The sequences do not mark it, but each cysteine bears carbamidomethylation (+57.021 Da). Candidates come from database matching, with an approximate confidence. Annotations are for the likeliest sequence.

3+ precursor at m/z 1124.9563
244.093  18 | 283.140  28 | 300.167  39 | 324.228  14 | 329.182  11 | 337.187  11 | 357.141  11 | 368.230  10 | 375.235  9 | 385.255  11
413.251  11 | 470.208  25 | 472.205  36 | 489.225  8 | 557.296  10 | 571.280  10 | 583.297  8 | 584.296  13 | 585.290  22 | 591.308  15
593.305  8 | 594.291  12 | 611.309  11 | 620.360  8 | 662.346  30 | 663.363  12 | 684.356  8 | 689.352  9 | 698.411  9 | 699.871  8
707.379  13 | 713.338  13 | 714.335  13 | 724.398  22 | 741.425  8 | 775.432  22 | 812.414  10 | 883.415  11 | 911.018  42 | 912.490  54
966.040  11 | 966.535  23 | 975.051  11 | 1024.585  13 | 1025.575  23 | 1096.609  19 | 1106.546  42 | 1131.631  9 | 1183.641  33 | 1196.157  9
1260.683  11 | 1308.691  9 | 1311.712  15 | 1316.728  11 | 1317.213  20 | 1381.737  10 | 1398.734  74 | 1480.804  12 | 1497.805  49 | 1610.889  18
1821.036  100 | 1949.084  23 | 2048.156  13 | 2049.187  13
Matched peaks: y17 at 1821.036, y13 at 1398.734, y8 at 912.490, y14 at 1497.805, y17^2 at 911.018, b3 at 300.167, internal EENV at 472.205, y11 at 1183.641, y6 at 662.346, b3-NH3 at 283.140, b9-NH3 at 966.535, y9 at 1025.575, y18 at 1949.084, y7 at 775.432, b7-NH3 at 724.398, y10 at 1096.609, y15 at 1610.889, internal EN at 244.093, y5 at 591.308, y12 at 1311.712, internal PLL at 324.228, y19^2 at 1024.585, y19 at 2048.156, b12^2 at 663.363, y27^2 at 1480.804, b6-NH3 at 611.309, b4 at 413.251, y18^2 at 975.051, y24^2 at 1316.728, a4 at 385.255, y18-H2O^2 at 966.040, internal ITN at 329.182, b12-NH3 at 1308.691, y3 at 375.235, b7 at 741.425, y13^2 at 699.871
Putative IDs:
#1 K[Carbamyl]GAITNILEENVVQPLLVSQSAIHLASETVR (confidence 85%)
Calculated mass: 3371.8413 Da | Mass error: +1.7 ppm | Intensity explained: 71% | Cleavages seen: 18 of 30 | Species: Dreissena polymorpha | Observed mass: 3371.847 Da

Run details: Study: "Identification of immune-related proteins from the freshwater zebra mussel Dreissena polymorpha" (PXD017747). Sampled organism(s): Dreissena polymorpha. The digest was prepared with trypsin. The mass spectrometer used for acquisition was Q Exactive HF.